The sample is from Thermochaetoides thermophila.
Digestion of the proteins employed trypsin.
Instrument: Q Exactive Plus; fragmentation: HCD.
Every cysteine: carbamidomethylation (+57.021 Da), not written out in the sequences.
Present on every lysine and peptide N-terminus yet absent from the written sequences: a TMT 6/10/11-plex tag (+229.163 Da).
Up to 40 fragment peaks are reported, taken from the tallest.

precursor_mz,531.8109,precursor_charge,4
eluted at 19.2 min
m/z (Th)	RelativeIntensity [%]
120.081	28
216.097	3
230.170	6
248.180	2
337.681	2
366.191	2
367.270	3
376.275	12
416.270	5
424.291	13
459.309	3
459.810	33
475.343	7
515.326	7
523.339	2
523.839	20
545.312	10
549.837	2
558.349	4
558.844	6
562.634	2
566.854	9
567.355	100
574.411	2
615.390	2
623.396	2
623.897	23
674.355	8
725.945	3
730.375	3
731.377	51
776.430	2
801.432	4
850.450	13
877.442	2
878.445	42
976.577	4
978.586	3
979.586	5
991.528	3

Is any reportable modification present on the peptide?
None.

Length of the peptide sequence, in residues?
Peptide length = 13 residues.

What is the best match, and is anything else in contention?
SVEEGFISQANKK [very high]

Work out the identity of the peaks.
imm. F 120.081, internal SQ 216.097, tag ion 230.170, y2^2 367.270, y1 376.275, b2 416.270, y3^2 424.291, y4^2 459.810, y5-NH3^2 515.326, y5^2 523.839, b3 545.312, y6-H2O^2 558.349, y6-NH3^2 558.844, y6^2 567.355, y7-NH3^2 615.390, y7^2 623.897, b4 674.355, y9^2 725.945, b5 731.377, a6 850.450, b6 878.445, b7 991.528